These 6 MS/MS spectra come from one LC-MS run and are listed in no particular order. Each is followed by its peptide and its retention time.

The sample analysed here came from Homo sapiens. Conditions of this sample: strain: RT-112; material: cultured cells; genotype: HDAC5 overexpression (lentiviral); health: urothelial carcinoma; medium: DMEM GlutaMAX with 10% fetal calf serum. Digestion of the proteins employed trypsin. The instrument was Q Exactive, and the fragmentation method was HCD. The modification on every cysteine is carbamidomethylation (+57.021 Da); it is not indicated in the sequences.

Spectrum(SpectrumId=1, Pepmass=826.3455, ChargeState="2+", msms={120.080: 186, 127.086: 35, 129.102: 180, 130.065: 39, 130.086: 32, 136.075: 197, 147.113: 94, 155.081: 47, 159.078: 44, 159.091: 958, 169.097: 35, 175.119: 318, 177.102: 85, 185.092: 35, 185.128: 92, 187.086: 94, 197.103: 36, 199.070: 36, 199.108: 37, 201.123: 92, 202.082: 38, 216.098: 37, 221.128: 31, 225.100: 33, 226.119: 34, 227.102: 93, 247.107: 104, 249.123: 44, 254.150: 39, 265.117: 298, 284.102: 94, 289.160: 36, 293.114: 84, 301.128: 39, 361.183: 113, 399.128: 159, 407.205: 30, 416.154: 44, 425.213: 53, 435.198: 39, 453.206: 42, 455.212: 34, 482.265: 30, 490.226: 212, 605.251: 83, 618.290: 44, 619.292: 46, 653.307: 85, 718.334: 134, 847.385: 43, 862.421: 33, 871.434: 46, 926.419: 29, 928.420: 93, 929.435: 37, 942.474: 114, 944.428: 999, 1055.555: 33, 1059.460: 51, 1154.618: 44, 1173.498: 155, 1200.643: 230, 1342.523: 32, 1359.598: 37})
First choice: EYWNDPELDEGER (firm)
Assigned peaks:
mz,ion
175.119,y1
361.183,y3
490.226,y4
605.251,y5
718.334,y6
847.385,y7
944.428,y8
1059.460,y9
1173.498,y10
1359.598,y11
293.114,b2
926.419,y8-H2O
265.117,a2
199.108,int PE-CO
227.102,int PE
301.128,int WN
416.154,int WND
455.212,int DPEL
136.075,imm(Y)
159.091,imm(W)
Recorded at 48.5 min

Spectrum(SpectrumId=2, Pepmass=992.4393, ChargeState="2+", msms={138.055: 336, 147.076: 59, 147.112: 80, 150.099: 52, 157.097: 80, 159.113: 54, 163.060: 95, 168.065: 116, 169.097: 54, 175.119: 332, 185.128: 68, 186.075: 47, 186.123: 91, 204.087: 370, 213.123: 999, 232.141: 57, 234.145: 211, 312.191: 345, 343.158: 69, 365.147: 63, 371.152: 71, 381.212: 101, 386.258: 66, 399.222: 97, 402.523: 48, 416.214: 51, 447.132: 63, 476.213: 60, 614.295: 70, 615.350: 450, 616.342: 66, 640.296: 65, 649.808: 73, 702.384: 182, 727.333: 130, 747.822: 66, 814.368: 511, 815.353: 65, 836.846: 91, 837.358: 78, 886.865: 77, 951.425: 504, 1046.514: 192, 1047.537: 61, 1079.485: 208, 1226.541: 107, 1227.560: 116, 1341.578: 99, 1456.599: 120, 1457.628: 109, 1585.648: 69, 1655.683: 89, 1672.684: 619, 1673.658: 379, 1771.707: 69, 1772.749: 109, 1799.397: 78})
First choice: [Acetyl]-AVVSEDDFQHSSNSTYR (firm)
Assigned peaks:
mz,ion
175.119,y1
640.296,y5
727.333,y6
814.368,y7
951.425,y8
476.213,y8 2+
1079.485,y9
1226.541,y10
1341.578,y11
1456.599,y12
1585.648,y13
1672.684,y14
836.846,y14 2+
213.123,b2
312.191,b3
399.222,b4
381.212,b4-H2O
185.128,a2
447.132,int SEDD
Recorded at 43.3 min

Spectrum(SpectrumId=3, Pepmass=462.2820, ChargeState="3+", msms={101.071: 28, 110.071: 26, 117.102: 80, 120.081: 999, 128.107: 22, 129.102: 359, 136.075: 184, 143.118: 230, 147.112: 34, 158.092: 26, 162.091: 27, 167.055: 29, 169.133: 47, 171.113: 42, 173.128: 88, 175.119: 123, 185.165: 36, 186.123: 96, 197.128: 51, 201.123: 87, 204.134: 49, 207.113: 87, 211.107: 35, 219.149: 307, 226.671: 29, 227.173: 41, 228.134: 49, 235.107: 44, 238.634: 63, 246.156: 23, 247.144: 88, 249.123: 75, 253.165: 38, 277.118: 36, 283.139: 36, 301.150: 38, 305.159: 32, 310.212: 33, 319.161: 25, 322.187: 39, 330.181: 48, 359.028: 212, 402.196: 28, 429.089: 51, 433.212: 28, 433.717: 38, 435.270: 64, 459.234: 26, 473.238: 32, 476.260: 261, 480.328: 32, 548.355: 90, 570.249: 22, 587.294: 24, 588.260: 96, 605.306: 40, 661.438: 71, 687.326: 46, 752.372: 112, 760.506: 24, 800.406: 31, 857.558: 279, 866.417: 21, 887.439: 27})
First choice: VQDGKPVILLFR (firm)
Assigned peaks:
mz,ion
175.119,y1
322.187,y2
435.270,y3
548.355,y4
661.438,y5
760.506,y6
857.558,y7
228.134,b2
158.092,y1-NH3
305.159,y2-NH3
211.107,b2-NH3
301.150,int DGK
310.212,int PVI
101.071,imm(Q)
120.081,imm(F)
Recorded at 57.0 min

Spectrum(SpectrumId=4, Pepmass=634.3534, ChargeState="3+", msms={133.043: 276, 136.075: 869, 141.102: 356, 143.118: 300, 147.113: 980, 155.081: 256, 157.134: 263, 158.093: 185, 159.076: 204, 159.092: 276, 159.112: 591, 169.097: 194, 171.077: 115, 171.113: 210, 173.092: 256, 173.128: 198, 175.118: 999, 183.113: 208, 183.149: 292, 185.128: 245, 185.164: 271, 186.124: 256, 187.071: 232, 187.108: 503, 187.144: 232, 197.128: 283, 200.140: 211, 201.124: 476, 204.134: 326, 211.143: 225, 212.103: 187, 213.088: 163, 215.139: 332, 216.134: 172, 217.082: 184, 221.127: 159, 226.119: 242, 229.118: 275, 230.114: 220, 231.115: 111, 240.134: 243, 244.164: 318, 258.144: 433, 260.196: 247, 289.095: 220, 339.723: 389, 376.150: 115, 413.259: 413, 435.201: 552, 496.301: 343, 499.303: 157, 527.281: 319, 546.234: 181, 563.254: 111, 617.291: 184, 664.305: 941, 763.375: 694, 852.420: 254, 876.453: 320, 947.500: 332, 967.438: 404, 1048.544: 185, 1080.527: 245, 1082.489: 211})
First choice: RPNKPLFTALVTQCQK (firm)
Assigned peaks:
mz,ion
147.113,y1
435.201,y3
563.254,y4
664.305,y5
763.375,y6
876.453,y7
947.500,y8
1048.544,y9
496.301,b4
258.144,y2-NH3
546.234,y4-NH3
133.043,imm(C(cam))
Recorded at 26.9 min

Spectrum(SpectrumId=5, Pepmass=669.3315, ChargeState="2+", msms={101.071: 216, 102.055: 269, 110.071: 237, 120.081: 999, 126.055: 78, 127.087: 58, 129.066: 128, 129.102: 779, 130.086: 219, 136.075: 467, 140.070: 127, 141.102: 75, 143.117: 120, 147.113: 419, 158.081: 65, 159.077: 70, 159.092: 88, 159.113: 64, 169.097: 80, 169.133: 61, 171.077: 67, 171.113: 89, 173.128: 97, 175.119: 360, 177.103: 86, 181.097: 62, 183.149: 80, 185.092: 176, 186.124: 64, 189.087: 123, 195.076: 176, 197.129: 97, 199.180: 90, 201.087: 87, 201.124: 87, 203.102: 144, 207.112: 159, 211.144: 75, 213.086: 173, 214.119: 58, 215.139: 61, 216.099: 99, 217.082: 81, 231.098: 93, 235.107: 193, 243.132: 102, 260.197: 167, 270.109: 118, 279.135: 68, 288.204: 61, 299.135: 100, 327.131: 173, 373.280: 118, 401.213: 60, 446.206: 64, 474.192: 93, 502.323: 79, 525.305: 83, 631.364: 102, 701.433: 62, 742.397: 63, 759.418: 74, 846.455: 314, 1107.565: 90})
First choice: ETGGFSQEELLK (firm)
Assigned peaks:
mz,ion
147.113,y1
260.197,y2
373.280,y3
502.323,y4
631.364,y5
759.418,y6
846.455,y7
1107.565,y10
231.098,b2
129.102,y1-H2O
130.086,y1-NH3
742.397,y6-NH3
213.086,b2-H2O
270.109,b3-H2O
327.131,b4-H2O
474.192,b5-H2O
102.055,a1
203.102,a2
216.099,int TGG
101.071,imm(Q)
120.081,imm(F)
Recorded at 41.2 min

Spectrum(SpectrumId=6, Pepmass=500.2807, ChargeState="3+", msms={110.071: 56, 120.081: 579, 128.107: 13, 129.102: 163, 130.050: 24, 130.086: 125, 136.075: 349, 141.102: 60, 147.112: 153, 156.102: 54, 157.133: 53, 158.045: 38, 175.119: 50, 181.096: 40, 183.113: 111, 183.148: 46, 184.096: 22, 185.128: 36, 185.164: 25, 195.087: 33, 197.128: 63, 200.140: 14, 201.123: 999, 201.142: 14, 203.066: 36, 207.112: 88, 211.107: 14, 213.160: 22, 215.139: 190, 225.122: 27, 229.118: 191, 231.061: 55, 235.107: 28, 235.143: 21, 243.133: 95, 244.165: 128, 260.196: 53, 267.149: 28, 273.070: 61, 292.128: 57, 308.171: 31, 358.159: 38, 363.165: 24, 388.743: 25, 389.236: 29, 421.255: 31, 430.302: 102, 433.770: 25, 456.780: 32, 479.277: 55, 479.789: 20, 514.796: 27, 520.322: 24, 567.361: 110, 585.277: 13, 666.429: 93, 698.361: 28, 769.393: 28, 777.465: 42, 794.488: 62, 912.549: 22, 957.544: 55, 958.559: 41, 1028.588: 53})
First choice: DLELAYQVHGLLK (firm)
Assigned peaks:
mz,ion
147.112,y1
260.196,y2
430.302,y4
567.361,y5
666.429,y6
794.488,y7
957.544,y8
479.277,y8 2+
1028.588,y9
514.796,y9 2+
229.118,b2
358.159,b3
129.102,y1-H2O
130.086,y1-NH3
777.465,y7-NH3
389.236,y7-NH3 2+
211.107,b2-H2O
201.123,a2
157.133,int LA-CO
185.128,int LA
195.087,int HG
207.112,int AY-CO
215.139,int LE-CO
225.122,int LE-H2O
235.107,int AY
243.133,int LE
292.128,int YQ
308.171,int HGL
363.165,int AYQ
421.255,int HGLL
110.071,imm(H)
136.075,imm(Y)
Recorded at 79.7 min